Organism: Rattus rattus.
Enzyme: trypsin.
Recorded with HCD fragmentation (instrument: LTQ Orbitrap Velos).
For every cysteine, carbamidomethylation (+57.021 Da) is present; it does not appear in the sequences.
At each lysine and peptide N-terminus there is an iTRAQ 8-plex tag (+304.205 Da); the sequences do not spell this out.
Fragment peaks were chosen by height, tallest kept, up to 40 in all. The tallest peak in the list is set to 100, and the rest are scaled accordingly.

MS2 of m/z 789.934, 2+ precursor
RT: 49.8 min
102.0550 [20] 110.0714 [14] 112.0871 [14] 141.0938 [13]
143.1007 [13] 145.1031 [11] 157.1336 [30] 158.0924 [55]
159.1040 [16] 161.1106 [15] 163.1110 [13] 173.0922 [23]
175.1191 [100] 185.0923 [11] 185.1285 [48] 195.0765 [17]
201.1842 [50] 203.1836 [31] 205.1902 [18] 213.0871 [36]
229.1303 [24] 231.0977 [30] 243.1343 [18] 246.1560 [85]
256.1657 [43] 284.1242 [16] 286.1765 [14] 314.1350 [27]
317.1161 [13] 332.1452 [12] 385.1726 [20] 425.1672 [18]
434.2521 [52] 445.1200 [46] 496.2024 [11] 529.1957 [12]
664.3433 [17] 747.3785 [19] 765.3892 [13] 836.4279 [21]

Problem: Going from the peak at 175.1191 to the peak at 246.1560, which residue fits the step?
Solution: Difference 71.0369, in line with alanine (A) (residue mass 71.0371).

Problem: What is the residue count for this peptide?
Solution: Its length is 12 residues.

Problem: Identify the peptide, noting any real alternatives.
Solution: ETETALAALEAR (prob. 0.99)

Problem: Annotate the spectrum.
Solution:
175.1191 y1
246.1560 y2
158.0924 y1-NH3
434.2521 b1
256.1657 int(ALA)
314.1350 int(TET-H2O)
229.1303 y2-NH3
836.4279 b5
102.0550 imm E
747.3785 b4-H2O
664.3433 b3
286.1765 int(TAL)
112.0871 imm R-NH3
765.3892 b4
332.1452 int(TET)